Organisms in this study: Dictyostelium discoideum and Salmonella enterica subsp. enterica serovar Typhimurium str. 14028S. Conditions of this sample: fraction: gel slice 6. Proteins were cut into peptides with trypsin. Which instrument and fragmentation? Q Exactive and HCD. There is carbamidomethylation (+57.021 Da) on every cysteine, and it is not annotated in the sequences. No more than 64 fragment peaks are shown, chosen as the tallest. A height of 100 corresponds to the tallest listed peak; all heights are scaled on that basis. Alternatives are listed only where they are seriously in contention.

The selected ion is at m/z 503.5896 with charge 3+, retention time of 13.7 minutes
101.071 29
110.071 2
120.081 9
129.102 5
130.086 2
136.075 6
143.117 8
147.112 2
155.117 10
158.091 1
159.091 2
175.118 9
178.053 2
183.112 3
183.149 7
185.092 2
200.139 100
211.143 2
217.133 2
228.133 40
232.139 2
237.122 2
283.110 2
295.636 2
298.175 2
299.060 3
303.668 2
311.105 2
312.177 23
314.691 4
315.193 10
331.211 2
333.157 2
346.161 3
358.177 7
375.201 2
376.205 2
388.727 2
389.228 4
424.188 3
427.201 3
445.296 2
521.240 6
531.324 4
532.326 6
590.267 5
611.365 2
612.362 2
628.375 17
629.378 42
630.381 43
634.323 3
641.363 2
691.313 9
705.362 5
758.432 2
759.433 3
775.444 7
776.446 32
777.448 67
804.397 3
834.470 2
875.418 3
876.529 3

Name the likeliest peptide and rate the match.
PIM(+15.99)YLALTYDHR
Confidence: 99%

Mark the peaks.
175.118	y1+
312.177	y2+
427.201	y3+
590.267	y4+
295.636	y4++
691.313	y5+
346.161	y5++
804.397	y6+
211.143	b2+
358.177	b3+
521.240	b4+
634.323	b5+
705.362	b6+
158.091	y1-NH3+
641.363	b6-CH4SO+
183.149	a2+
110.071	immonium H
136.075	immonium Y